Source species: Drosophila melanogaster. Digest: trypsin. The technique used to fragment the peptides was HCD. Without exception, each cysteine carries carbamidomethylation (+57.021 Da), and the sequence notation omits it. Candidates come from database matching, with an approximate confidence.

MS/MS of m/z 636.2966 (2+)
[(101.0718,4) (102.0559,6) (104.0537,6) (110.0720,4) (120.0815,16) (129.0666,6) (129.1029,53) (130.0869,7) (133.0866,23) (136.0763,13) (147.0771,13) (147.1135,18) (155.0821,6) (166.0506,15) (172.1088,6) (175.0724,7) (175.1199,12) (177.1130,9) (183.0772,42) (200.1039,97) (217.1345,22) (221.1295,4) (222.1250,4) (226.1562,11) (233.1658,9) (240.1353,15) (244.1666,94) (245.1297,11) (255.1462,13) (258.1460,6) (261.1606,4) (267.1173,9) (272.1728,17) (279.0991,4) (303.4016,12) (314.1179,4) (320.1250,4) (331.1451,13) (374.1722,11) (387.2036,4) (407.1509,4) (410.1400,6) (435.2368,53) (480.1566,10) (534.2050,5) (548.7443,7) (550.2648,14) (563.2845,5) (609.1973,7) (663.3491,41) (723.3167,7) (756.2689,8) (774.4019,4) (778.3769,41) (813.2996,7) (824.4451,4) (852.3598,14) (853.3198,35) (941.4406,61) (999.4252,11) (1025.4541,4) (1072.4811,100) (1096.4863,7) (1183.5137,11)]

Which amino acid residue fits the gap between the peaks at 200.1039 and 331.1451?
Gap of 131.0412 observed, consistent with residue mass 131.0405 for methionine (M).

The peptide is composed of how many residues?
The peptide is 10 residues long.

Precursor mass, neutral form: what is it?
It comes to 1270.579 Da, via (m/z − 1.00728) × 2.

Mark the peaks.
y1 (175.12) | y2 (272.17) | y3 (435.24) | y4 (550.26) | y5 (663.35) | y6 (778.38) | y7 (941.44) | y8 (1072.48) | b2 (200.10) | b3 (331.15) | y2-NH3 (255.15) | y9-NH3 (1183.51) | b2-NH3 (183.08) | b3-NH3 (314.12) | a2 (172.11) | int YD (279.10) | int MYD (410.14) | immonium Q (101.07) | immonium M (104.05) | immonium Y (136.08)

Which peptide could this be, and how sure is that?
AQMYDLDYPR
Confidence: 0.90
Likely interfering peptide: SSPFECGFDPK/2 at m/z 635.78, with y1 (147.11) | b2 (175.07) | y2 (244.17) | y5 (563.28) | y6 (723.32) | y7 (852.36) | y8 (999.43) | y9 (1096.49)